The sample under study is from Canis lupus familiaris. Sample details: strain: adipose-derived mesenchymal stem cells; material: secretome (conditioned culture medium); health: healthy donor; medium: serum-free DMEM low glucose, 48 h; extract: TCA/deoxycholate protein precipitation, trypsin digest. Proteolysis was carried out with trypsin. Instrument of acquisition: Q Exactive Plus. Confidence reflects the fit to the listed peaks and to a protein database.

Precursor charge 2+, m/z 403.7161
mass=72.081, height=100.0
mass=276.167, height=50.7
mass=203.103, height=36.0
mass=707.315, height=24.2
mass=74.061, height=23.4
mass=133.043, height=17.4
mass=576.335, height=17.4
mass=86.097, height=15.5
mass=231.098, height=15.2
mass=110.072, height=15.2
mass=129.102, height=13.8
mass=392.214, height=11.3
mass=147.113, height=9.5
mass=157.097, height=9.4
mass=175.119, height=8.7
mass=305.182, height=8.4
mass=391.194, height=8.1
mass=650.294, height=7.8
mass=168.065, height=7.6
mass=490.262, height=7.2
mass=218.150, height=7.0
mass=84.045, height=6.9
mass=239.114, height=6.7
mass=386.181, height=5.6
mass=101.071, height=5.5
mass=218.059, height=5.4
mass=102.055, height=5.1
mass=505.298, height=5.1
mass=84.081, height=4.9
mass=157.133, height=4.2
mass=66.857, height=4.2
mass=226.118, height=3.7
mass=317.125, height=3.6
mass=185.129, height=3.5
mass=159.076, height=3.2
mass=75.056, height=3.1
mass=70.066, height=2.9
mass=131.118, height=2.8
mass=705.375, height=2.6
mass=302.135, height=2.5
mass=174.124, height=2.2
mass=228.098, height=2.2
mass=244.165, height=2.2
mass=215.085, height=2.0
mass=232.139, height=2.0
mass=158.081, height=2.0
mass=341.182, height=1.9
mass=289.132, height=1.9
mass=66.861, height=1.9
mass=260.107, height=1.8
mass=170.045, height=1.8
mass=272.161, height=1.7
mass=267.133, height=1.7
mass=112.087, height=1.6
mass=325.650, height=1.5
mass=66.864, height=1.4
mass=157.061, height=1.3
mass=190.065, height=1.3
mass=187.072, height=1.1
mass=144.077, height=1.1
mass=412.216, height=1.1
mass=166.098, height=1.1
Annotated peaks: 147.113 y1 +K, 218.150 y2 +A, 305.182 y3 +S, 392.214 y4 +S, 505.298 y5 +L, 576.335 y6 +A, 705.375 y7 +E, 231.098 b2 +TE, 302.135 b3 +A, 129.102 y1-H2O, 74.061 a1, 203.103 a2, 272.161 internal ALS, 84.045 immonium E-H2O, 84.081 immonium K-NH3, 86.097 immonium L/I, 102.055 immonium E
Possible sequences:
#1 TEALSSAK	99%
Elemental formula: C33H59N9O14 | Calculated mass: 805.4181 Da | Precursor error: -0.6 ppm | Cleavages seen: 7 of 7 | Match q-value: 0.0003 | Source protein: Gelsolin (GSN, A0A8I3P0N3) | Location: 810-817 | Protein's organism: Canis lupus | Order taken from the database: none
Likely also present: VGC[Carbamidomethyl]VDTR/2 at m/z 403.69, with 157.097 b2, 175.119 y1, 276.167 y2, 391.194 y3, 490.262 y4, 650.294 y5, 707.315 y6